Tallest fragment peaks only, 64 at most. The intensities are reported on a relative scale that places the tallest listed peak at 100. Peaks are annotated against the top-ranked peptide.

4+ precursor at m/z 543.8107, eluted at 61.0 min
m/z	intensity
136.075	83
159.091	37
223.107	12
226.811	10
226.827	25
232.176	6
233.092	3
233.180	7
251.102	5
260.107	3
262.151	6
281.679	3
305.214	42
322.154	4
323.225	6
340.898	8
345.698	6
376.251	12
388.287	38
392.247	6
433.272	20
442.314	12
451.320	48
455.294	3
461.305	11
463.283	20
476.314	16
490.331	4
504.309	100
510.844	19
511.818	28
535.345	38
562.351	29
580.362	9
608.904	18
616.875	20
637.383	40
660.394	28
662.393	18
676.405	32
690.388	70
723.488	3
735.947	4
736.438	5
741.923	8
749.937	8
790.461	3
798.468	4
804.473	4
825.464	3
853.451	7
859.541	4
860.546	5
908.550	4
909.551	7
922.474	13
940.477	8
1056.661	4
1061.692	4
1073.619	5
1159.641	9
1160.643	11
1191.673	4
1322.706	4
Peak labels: 451.320 = y1 +K[TMTpro] | 580.362 = y2 +E | 637.383 = y3 +G | 535.345 = y4^2 +K[TMTpro] | 616.875 = y5^2 +Y | 660.394 = y6^2 +S | 741.923 = y7^2 +Y | 376.251 = b1 +[TMTpro]-A | 433.272 = b2 +G | 504.309 = b3 +A | 690.388 = b4 +W | 853.451 = b5 +Y | 940.477 = b6 +S | 562.351 = y2-H2O | 281.679 = y2-H2O^2 | 922.474 = b6-H2O | 476.314 = a3 | 662.393 = a4 | 223.107 = int(YS-CO) | 233.092 = int(YS-H2O) | 251.102 = int(YS) | 490.331 = int(K[TMTpro]G) | 136.075 = immonium Y | 159.091 = immonium W | 305.214 = tag ion
Proposed sequence: [TMTpro]-AGAWYSYK[TMTpro]GEK[TMTpro] (very high, 99%)
Modified residues: a TMTpro tag on the N-terminus, a TMTpro tag on K8 and a TMTpro tag on K11
Precursor error: -2.7 ppm
Intensity explained: 65%
Bond coverage: 10 of 10
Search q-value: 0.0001
Residues whose order the peaks leave open: none

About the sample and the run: Protein digestion was performed with trypsin. Data acquired on Orbitrap Fusion Lumos.